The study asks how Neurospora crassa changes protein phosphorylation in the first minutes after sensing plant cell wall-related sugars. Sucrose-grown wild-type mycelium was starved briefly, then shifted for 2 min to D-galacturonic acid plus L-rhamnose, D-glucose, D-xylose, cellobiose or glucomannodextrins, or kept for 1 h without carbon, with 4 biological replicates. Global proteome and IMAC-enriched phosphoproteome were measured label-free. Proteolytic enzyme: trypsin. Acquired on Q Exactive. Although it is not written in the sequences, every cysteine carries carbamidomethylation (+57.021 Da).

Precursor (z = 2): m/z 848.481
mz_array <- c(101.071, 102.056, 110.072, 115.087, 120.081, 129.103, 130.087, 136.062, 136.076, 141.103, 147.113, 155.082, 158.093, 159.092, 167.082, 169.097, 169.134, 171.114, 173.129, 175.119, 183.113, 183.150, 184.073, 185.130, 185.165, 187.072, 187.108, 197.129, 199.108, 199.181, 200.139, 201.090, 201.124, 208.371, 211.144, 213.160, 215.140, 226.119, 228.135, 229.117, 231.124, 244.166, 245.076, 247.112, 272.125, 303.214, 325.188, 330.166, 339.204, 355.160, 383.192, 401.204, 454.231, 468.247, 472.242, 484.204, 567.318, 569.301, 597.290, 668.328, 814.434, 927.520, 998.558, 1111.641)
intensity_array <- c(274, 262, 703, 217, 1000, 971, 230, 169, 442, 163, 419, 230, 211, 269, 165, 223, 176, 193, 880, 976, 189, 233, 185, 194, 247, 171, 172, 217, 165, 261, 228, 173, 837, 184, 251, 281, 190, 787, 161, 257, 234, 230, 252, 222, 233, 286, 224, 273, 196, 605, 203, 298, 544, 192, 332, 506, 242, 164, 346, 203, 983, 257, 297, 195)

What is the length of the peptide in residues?
Its length is 16 residues.

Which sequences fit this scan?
{"TVEAAILALPQEELAK": "99%"}

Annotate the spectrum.
101.071: Q immonium
102.056: E immonium
129.103: y1-H2O
130.087: y1-NH3
147.113: y1
173.129: a2
183.113: b2-H2O
200.139: y2-H2O
201.124: b2
272.125: internal-EAA
330.166: b3
339.204: internal-LPQ
355.160: internal-PQE
383.192: b4-H2O
401.204: b4
454.231: b5-H2O
468.247: internal-LPQE
472.242: b5
484.204: internal-PQEE
567.318: b6-H2O
597.290: internal-PQEEL
668.328: internal-PQEELA
814.434: y7
927.520: y8
998.558: y9
1111.641: y10

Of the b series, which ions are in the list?
b2, b3, b4 and b5.

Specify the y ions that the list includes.
y1, y7, y8, y9 and y10.

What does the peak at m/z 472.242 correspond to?
The peak at m/z 472.242 is the ion b5, which here means the first 5 residues (TVEAA), charge 1+.